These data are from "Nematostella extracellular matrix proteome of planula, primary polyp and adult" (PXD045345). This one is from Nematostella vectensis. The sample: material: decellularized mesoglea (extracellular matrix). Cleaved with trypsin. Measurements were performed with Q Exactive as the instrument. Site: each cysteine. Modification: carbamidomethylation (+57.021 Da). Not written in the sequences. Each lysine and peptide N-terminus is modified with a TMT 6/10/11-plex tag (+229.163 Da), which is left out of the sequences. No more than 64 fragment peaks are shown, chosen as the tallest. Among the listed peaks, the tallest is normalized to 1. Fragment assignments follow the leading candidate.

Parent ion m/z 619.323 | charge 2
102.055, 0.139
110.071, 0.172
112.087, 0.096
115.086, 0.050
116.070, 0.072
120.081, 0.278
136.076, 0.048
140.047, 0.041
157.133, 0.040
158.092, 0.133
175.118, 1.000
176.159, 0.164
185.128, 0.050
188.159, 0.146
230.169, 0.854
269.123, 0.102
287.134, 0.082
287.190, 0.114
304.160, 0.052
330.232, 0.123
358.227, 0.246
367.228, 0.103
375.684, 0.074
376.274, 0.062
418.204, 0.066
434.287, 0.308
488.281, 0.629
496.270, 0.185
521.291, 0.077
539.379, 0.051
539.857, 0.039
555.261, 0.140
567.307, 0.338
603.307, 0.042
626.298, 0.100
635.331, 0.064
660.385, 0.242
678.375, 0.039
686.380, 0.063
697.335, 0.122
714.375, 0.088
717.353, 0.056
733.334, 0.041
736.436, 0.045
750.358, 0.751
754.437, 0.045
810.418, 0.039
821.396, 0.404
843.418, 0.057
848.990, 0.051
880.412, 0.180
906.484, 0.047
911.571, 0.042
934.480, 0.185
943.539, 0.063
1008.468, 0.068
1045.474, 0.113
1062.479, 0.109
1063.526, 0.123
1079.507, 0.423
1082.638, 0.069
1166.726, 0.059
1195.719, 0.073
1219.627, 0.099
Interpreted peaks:
175.118,y1
304.160,y2
488.281,y4
603.307,y5
717.353,y6
880.412,y7
358.227,b1
521.291,b2
635.331,b3
750.358,b4
821.396,b5
934.480,b6
1063.526,b7
158.092,y1-NH3
287.134,y2-NH3
733.334,b4-NH3
330.232,a1
906.484,a6
157.133,internal AL-CO
185.128,internal AL
102.055,Imm-E
112.087,Imm-R-NH3
136.076,Imm-Y
230.169,whole tag
Likeliest peptide: QYNDALER (confidence 99%)
Modified residues: only the fixed ones
Elemental formula: C50[13C]4H85N14[15N]O18
Theoretical neutral mass: 1236.6302 Da
Bond coverage: 7 of 7
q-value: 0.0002
Source protein: Tropomyosin (NEMVEDRAFT_v1g237239, Q6S5G5)
Residues: 105-112
Species: Nematostella vectensis
Measured neutral mass: 1236.631 Da